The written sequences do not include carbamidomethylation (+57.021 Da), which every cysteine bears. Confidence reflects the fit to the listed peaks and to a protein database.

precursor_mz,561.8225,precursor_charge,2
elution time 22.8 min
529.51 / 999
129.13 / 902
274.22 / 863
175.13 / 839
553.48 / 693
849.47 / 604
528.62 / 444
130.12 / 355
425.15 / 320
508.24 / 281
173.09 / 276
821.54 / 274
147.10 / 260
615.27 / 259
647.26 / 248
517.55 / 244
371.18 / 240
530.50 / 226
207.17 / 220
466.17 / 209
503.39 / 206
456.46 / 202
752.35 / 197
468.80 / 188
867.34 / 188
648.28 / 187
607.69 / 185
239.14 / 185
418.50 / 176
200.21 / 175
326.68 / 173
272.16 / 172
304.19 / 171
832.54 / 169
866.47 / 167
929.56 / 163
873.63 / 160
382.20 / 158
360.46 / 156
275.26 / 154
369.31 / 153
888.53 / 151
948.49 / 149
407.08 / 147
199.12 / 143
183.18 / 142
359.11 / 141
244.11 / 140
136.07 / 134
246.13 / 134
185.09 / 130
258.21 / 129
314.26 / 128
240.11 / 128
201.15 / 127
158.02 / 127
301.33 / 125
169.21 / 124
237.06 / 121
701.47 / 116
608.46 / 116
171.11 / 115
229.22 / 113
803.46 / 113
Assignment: VRDHVLEVR
Estimated probability: 99%
Precursor mass error: -0.1 ppm | Matched intensity: 28% | Bonds covered: 5 of 8 | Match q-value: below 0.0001 | Precursor neutral mass: 1121.630 Da | Residues the ladder does not order: V1-R2, V5-E7
What each peak is: 274.22 y2, 175.13 y1, 849.47 b7, 425.15 b7++ or y7-H2O++, 508.24 b4, 615.27 y5, 371.18 b3, 752.35 y6, 867.34 y7, 239.14 b2-NH3, 948.49 b8, 158.02 y1-NH3

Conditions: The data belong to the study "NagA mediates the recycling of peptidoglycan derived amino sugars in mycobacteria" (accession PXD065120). Sample source (organism): Mycolicibacterium smegmatis. Recorded for this sample: material: whole cells; medium: Middlebrook 7H9; time: mid-exponential phase (OD600 0.8); genotype: nagA deletion mutant. Enzyme: trypsin. Recorded on Orbitrap Fusion. Fragment m/z values are accurate only to about 0.5.